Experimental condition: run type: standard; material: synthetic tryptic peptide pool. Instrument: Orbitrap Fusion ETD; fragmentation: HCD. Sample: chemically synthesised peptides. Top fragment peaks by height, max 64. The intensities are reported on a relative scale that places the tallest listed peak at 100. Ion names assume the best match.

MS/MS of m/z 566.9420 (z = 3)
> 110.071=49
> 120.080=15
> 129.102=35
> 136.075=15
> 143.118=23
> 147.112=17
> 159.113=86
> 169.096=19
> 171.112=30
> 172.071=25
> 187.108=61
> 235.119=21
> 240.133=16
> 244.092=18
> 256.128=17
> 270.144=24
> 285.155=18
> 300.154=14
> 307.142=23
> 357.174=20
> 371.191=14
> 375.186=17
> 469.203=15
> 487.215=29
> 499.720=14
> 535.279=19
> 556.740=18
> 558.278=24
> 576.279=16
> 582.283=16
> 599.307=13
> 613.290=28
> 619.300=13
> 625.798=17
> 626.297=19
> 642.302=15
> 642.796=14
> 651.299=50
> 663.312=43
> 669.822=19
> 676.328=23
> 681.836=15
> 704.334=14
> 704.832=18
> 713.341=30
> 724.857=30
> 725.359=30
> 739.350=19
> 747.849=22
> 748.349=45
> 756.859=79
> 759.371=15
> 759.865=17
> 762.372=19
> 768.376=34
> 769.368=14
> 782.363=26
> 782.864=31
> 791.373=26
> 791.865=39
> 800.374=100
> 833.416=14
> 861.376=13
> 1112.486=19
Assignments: y4 = 487.215, y7 = 861.376, y8 2+ = 499.720, y9 = 1112.486, y9 2+ = 556.740, y10 2+ = 613.290, y11 2+ = 669.822, y12 2+ = 713.341, y13 2+ = 756.859, y14 2+ = 800.374, b2 = 187.108, y4-H2O = 469.203, y12-H2O 2+ = 704.334, y12-NH3 2+ = 704.832, y13-CH4SO 2+ = 724.857, y13-H2O 2+ = 747.849, y13-NH3 2+ = 748.349, y14-CH4SO 2+ = 768.376, y14-H2O 2+ = 791.373, y14-NH3 2+ = 791.865, b2-H2O = 169.096, b3-H2O = 256.128, a2 = 159.113, SSSL internal = 375.186, imm H = 110.071, y13-CH4SO 2+ 13C = 725.359
Interpretation: VSSSLINHQM[+15.9949]VHTTE (prob. 99%)
Modified residues: oxidation on M10
Monoisotopic mass: 1697.8043 Da
Mass error: -0.1 ppm
Matched intensity: 53%
Neutral mass: 1697.804 Da
Peptide ends: one end was not made by the enzyme
Order taken from the database: Q9-V11, H12-E15